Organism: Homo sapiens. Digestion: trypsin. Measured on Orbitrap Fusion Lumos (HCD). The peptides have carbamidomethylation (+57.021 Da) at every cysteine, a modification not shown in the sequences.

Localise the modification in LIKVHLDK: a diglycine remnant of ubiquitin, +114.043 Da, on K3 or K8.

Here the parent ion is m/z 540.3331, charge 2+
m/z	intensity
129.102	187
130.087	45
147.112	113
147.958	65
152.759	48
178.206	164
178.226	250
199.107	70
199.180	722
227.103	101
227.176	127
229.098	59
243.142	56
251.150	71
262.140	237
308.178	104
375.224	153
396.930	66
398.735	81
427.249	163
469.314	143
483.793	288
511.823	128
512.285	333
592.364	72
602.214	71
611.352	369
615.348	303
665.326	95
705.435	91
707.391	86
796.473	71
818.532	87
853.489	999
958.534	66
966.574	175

K3 accounts for y2 at 262.140, y4 at 512.285 and y5 at 611.352, which K8 cannot do. Result: site K3, LIK[GG]VHLDK.

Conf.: firm
Matched peaks:
129.102,y1-H2O
130.087,y1-NH3
147.112,y1
199.180,a2
227.176,b2
251.150,internal-HL
262.140,y2
375.224,y3
427.249,y6²⁺
469.314,b3
483.793,y7²⁺
512.285,y4
611.352,y5
705.435,b5
818.532,b6
853.489,y6
966.574,y7